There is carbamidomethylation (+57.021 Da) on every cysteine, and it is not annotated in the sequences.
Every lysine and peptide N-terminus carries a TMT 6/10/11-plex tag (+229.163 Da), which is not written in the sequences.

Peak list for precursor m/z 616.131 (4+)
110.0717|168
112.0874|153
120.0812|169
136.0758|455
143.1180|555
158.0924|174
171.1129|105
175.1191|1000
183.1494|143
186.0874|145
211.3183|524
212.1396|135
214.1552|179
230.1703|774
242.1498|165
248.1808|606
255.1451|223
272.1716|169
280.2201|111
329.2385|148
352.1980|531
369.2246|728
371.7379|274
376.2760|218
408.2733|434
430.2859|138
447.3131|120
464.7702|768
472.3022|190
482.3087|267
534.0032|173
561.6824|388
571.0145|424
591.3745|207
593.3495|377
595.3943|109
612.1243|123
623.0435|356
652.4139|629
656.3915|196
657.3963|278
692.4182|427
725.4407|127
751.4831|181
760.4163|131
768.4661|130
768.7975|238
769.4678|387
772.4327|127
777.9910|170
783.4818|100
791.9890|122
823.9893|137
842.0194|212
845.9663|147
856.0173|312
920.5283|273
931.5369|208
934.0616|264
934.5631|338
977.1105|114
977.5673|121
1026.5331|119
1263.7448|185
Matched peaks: R-NH3 immonium at 112.09, y1-NH3 at 158.09, y1 at 175.12, intact tag at 230.17, y2-NH3 at 255.15, y2 at 272.17, y3-NH3 at 352.20, y3 at 369.22, b3 2+ at 408.27, b4 2+ at 472.30, y4 at 482.31, b11 3+ at 571.01, b6-NH3 2+ at 591.37, y5 at 595.39, b13 3+ at 623.04, y6 at 652.41, y7 at 751.48, b10-NH3 2+ at 783.48, b10 2+ at 791.99, y15 2+ at 823.99, b11 2+ at 856.02, b13 2+ at 934.06, b13 2+ 13C at 934.56, y12 at 1263.74
ID: KLDQVRPISSQVGLLPPR (very strong)
Elemental formula: C105[13C]8H195N29[15N]2O29; Bond coverage: 11 of 17; Observed mass: 2460.495 Da; Order taken from the database: K1-D3, V5-R6, P7-S10

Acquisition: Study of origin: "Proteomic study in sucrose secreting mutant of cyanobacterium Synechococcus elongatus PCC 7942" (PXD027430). Organism: Synechococcus elongatus PCC 7942 = FACHB-805. The sample: strain: PCC 7942. Proteolysis: trypsin. Mass spectrometer used: Q Exactive HF.